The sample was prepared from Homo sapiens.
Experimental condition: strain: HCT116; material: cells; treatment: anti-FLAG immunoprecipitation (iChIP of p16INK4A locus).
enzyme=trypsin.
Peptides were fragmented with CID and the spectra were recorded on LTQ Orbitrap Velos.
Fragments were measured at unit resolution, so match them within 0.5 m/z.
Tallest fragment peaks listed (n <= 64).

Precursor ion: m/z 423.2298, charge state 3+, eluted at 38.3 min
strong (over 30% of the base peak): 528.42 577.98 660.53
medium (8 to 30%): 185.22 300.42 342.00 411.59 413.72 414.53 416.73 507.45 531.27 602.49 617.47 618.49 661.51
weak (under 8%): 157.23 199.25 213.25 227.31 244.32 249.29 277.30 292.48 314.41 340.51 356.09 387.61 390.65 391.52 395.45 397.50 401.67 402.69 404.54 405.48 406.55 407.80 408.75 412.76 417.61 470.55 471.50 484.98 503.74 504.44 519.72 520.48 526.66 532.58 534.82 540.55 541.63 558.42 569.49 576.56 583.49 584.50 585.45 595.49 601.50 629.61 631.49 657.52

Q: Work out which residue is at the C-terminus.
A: Lysine, written K.

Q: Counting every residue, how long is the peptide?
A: Number of residues: 10.

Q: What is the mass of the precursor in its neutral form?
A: With 1.00728 as the proton mass, (m/z − 1.00728) × 3 = 1266.668 Da.

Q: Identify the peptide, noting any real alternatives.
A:
- LVNHFVEEFK(+6) 98%

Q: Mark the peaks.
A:
mz,ion
185.22,a2
213.25,b2
300.42,y2
528.42,y8^2
577.98,y9^2

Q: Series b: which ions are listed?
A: b2.

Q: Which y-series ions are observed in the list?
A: y2, y8 and y9.